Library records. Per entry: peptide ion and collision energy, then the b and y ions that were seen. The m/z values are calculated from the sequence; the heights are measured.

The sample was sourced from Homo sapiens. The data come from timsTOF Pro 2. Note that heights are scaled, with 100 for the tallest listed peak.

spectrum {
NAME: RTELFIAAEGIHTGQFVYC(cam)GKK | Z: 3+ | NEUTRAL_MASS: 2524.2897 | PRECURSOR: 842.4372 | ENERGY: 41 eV
               m/z  RelativeIntensity                ion
--------------------------------------------------------
          275.2078                 82                 y2
          492.2599                 63                 y4
          516.2797                 53               b9^2
          647.3511                 52                 b5
          655.3232                100                 y5
          662.8270                 50              y11^2
          669.8619                 69              b12^2
          747.8798                 46              y13^2
          760.4352                 53                 b6
          812.9257                 56              b15^2
          831.4723                 54                 b7
          901.4600                 39                 y7
          902.5094                 63                 b8
         1017.5258                 39              b18^2
         1029.5186                 25                 y8
         1031.5520                 48                 b9
         1086.5400                 38                 y9
         1088.5735                  8                b10
         1134.5778                 55              y20^2
         1187.5878                 37                y10
         1201.6576                 58                b11
         1324.6467                 19                y11
}

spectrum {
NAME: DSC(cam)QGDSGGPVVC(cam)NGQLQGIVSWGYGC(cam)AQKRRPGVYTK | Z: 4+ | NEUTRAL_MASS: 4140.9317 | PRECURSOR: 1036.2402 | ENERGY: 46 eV
               m/z  RelativeIntensity                ion
--------------------------------------------------------
          363.0969                 18                 b3
          491.1555                 48                 b4
          548.1769                 52                 b5
          552.8354                  7               y9^2
          616.8647                 17              y10^2
          652.3833                 29              y11^2
          663.2039                 86                 b6
          732.3986                 15              y12^2
          750.2359                 42                 b7
          760.9094                 23              y13^2
          807.2574                 30                 b8
          842.4410                 45              y14^2
          864.2788                100                 b9
          870.9518                 58              y15^2
          963.9914                 16              y16^2
         1007.5074                 90              y17^2
         1057.0416                 25              y18^2
         1060.4000                 28                b11
         1113.5836                 28              y19^2
         1142.0944                 77              y20^2
         1159.4684                 33                b12
         1206.1237                 27              y21^2
         1262.6658                 14              y22^2
         1319.4990                 19                b13
         1326.6951                 32              y23^2
         1355.2057                 15              y24^2
         1412.2272                 13              y25^2
         1433.5420                  6                b14
         1490.5635                  5                b15
         1492.2426                 34              y26^2
         1541.7767                 16              y27^2
         1618.6221                  5                b16
}

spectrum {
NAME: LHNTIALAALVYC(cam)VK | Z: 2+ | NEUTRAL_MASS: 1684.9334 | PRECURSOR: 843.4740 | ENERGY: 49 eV
               m/z  RelativeIntensity                ion
--------------------------------------------------------
          251.1503                 76                 b2
          365.1932                 65                 b3
          406.2119                 59                 y3
          466.2408                 76                 b4
          569.2752                 49                 y4
          579.3250                 56                 b5
          650.3621                100                 b6
          668.3436                 81                 y5
          763.4461                 67                 b7
          781.4277                 45                 y6
          834.4832                 29                 b8
          852.4648                 46                 y7
          905.5203                 32                 b9
          923.5019                 35                 y8
         1018.6044                  7                b10
         1036.5859                 44                 y9
         1107.6230                 51                y10
         1117.6729                 33                b11
         1220.7072                 39                y11
         1321.7549                 60                y12
         1435.7977                 19                y13
         1572.8567                 27                y14
}

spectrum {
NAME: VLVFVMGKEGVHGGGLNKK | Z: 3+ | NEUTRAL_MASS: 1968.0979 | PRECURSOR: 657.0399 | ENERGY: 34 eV
               m/z  RelativeIntensity                ion
--------------------------------------------------------
          312.2282                 63                 b3
          459.2966                 61                 b4
          502.2859                 60               b9^2
          558.3650                 50                 b5
          559.3562                 43                 y5
          612.3464                100              y12^2
          640.8571                 90              y13^2
          706.3774                 71              y14^2
          755.9116                 47              y15^2
          829.4458                 75              y16^2
          878.9800                 89              y17^2
          912.0035                 54              b18^2
          935.5220                 41              y18^2
         1280.7069                 36                y13
}

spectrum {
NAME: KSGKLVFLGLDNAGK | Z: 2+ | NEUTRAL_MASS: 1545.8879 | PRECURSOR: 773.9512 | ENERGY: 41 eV
               m/z  RelativeIntensity                ion
--------------------------------------------------------
          204.1343                 91                 y2
          389.2143                 62                 y4
          401.2507                100                 b4
          504.2412                 35                 y5
          514.3348                 45                 b5
          613.4032                 33                 b6
          617.3253                 78                 y6
          674.3468                 69                 y7
          760.4716                 38                 b7
          787.4308                 29                 y8
          873.5557                 47                 b8
          930.5771                 30                 b9
          934.4993                 46                 y9
         1146.6517                 24                y11
         1158.6881                  8                b11
         1272.7311                 52                b12
         1343.7682                 66                b13
         1400.7897                 55                b14
         1418.8002                 40                y14
}

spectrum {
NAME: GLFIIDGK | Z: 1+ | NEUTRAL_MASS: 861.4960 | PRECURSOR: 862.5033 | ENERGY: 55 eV
               m/z  RelativeIntensity                ion
--------------------------------------------------------
          318.1812                 88                 b3
          319.1612                100                 y3
          431.2653                 48                 b4
          432.2453                 56                 y4
          544.3494                 65                 b5
          545.3293                 54                 y5
          692.3978                 16                 y6
}

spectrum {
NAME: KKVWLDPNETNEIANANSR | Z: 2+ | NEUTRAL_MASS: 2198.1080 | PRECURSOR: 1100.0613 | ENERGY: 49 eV
               m/z  RelativeIntensity                ion
--------------------------------------------------------
          376.1939                 30                 y3
          561.2739                 38                 y5
          632.3110                 40                 y6
          655.4290                 53                 b5
          745.3951                 59                 y7
          770.4559                100                 b6
          988.4807                 55                 y9
         1089.5283                 57                y10
         1218.5709                 28                y11
         1429.6666                  6                y13
         1454.7274                 26                b12
}

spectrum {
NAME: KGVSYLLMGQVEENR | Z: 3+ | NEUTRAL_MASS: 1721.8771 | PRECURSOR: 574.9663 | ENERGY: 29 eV
               m/z  RelativeIntensity                ion
--------------------------------------------------------
          381.2314                 55               b7^2
          475.2624                100               b9^2
          535.2875                 39                 b5
          547.2471                 54                 y4
          646.3155                 50                 y5
          648.3715                 34                 b6
          761.4556                 85                 b7
          774.3741                 16                 y6
          831.3955                 74                 y7
          892.4961                 17                 b8
          949.5176                 35                 b9
          962.4360                 46                 y8
         1075.5200                 46                 y9
         1077.5762                 31                b10
}